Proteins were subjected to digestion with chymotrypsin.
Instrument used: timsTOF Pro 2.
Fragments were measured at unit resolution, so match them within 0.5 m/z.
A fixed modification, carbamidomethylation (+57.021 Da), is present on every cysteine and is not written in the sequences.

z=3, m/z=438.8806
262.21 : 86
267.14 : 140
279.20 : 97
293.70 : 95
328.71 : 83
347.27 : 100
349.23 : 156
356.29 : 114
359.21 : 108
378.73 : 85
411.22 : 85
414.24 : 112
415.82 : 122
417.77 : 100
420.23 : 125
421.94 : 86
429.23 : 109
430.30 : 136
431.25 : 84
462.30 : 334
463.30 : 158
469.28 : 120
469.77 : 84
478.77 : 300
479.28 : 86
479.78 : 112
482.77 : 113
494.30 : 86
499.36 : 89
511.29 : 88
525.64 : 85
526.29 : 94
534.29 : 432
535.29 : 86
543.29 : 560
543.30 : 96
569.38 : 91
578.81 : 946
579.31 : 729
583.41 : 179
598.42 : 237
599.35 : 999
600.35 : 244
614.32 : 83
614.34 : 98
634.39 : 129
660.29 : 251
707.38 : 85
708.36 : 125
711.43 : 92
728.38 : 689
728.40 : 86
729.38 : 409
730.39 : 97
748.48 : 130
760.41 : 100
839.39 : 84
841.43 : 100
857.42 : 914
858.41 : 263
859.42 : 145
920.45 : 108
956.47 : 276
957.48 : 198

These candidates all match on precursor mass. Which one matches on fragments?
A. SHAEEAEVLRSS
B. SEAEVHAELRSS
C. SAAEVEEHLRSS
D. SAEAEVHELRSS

Selected: C, SAAEVEEHLRSS.

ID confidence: 0.99
Assignments:
y(5)+	599.35
y(10)++	578.81
y(7)+	857.42
y(6)+	728.38
y(9)++	543.29
y(4)+	462.30
y(8)++	478.77
y(8)+	956.47
y(7)+ iso1	858.41
y(5)+ iso1	600.35
y(8)+ iso1	957.48
y(3)+	349.23
y(7)++	429.23
b(4)+	359.21
y(11)++	614.34